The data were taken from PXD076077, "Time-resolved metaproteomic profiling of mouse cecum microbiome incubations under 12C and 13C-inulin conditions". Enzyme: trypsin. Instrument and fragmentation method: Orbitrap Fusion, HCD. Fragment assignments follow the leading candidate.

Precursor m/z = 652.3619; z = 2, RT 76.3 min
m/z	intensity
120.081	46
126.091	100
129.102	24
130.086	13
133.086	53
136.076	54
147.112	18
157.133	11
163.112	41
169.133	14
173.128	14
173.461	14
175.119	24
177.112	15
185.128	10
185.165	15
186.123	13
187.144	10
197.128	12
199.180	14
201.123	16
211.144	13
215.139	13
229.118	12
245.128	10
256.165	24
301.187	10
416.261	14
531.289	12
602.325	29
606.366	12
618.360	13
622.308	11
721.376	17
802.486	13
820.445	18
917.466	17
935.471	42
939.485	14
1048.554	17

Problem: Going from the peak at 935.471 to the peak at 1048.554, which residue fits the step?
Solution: gap=113.083; residue=leucine or isoleucine (L/I); residue mass=113.084

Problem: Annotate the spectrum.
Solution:
* 120.081 = imm(F)
* 175.119 = y1
* 256.165 = b3
* 622.308 = y4
* 721.376 = y5
* 820.445 = y6
* 917.466 = y7-H2O
* 935.471 = y7
* 1048.554 = y8

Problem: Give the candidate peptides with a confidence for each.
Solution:
1) AALIDVVNFWR: 99%

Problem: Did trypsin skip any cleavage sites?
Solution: No site was missed.

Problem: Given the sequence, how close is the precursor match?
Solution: Against the calculated m/z of 652.3615, the error is +0.6 ppm.

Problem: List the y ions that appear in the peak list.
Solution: y1, y4, y5, y6, y7 and y8.